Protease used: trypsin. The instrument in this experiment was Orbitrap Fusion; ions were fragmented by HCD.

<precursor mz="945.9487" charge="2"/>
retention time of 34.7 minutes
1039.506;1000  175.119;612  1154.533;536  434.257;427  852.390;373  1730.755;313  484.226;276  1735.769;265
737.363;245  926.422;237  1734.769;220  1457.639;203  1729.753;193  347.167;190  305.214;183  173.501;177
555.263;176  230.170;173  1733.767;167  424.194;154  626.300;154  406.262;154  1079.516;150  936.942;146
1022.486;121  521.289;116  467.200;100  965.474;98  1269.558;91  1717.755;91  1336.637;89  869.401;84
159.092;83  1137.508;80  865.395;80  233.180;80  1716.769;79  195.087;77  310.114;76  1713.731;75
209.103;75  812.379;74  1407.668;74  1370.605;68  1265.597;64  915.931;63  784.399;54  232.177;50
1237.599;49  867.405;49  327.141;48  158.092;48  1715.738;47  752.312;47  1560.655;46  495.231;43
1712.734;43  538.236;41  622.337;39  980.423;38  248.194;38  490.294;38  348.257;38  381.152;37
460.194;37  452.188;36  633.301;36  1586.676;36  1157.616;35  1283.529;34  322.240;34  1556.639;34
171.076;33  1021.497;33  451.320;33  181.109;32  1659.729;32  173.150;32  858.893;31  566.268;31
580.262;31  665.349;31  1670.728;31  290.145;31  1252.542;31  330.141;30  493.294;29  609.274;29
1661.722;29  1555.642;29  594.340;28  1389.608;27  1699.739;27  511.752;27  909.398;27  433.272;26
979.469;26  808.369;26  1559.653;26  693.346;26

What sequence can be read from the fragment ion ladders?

The precursor appears at m/z 945.9487 with charge 2+; its neutral mass is 1889.883 Da.

In the y series, reading runs from the C-terminus and begins at water plus a proton (19.018):
y1 175.119: +156.101 = R
y2 290.145: +115.026 = D
y3 347.167: +57.022 = G
y4 484.226: +137.059 = H
y5 555.263: +71.037 = A
y6 626.300: +71.037 = A
y7 812.379: +186.079 = W
y8 869.401: +57.022 = G
y9 926.422: +57.021 = G
y10 1039.506: +113.084 = L/I
y11 1154.533: +115.027 = D
y12 1269.558: +115.025 = D
y13 1370.605: +101.047 = T
y14 1457.639: +87.034 = S
From the last y ion to the whole peptide (MH+): 433.25 = E with the terminal +304.21

b fragments, read from the N-terminus, starting with one proton (1.007):
b1 434.257: +433.250 = E with the terminal +304.21
b2 521.289: +87.032 = S
b3 622.337: +101.048 = T
b4 737.363: +115.026 = D
b5 852.390: +115.027 = D
b6 965.474: +113.084 = L/I
b7 1022.486: +57.012 = G
b8 1079.516: +57.030 = G
b9 1265.597: +186.081 = W
b10 1336.637: +71.040 = A
b11 1407.668: +71.031 = A
b(n) 1716.769: +309.101 = an unread stretch
From: last b ion; to: whole peptide (MH+ - H2O); difference: 156.11 = R

The spectrum is assigned to [TMTpro]-ESTDDLGGWAAHGDR, calculated mass 1889.883 Da. The mass differences alone cannot distinguish L from I.

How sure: 0.99
Assignments: y10 at 1039.506, y1 at 175.119, y11 at 1154.533, b1 at 434.257, b5 at 852.390, y4 at 484.226, b4 at 737.363, y9 at 926.422, y14 at 1457.639, y3 at 347.167, tag ion at 305.214, y5 at 555.263, y6 at 626.300, a1 at 406.262, b8 at 1079.516, p-H2O++ at 936.942, b7 at 1022.486, b2 at 521.289, y4-NH3 at 467.200, b6 at 965.474, y12 at 1269.558, b10 at 1336.637, y8 at 869.401, imm(W) at 159.092, y11-NH3 at 1137.508, b14 at 1716.769, int(HG) at 195.087, int(HGD) at 310.114, int(AH) at 209.103, y7 at 812.379, b11 at 1407.668, y13 at 1370.605, b9 at 1265.597, a9 at 1237.599, y1-NH3 at 158.092, y5-NH3 at 538.236, b3 at 622.337, int(AHGD) at 381.152, y10-H2O at 1021.497, int(AH-CO) at 181.109, b14++ at 858.893, y2 at 290.145, y12-NH3 at 1252.542, y3-NH3 at 330.141, a2 at 493.294, y6-NH3 at 609.274, a3 at 594.340, y9-NH3 at 909.398